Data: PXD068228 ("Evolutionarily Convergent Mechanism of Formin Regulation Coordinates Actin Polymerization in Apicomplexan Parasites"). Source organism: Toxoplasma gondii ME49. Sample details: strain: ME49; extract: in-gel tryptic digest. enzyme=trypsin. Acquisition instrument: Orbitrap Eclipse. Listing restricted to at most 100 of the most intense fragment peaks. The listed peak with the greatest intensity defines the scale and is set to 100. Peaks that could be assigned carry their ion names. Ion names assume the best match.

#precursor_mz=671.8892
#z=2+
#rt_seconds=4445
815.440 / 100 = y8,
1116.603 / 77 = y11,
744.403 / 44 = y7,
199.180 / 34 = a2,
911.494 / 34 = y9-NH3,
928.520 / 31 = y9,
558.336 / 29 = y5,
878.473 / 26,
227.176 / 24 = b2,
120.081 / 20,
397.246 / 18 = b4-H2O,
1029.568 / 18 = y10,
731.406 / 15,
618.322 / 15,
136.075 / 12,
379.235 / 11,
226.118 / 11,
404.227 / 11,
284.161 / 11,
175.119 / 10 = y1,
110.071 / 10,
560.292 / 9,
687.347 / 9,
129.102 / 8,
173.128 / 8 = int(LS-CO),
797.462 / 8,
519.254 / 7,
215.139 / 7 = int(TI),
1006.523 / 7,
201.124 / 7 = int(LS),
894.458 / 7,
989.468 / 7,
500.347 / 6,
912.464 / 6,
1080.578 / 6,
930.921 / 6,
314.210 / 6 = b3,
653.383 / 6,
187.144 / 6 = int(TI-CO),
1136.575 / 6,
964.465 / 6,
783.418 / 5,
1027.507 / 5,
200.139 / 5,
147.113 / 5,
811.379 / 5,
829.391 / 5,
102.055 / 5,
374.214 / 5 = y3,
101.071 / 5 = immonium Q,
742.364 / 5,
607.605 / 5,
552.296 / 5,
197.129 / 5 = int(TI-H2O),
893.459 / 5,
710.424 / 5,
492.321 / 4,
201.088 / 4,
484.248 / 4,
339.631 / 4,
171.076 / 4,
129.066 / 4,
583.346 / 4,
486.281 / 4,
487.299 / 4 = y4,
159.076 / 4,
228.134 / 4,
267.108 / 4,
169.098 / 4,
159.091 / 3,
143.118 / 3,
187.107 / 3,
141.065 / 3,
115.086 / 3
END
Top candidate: LLSTIAADALAQR
Probability: 0.99
Bonds covered: 9 of 12
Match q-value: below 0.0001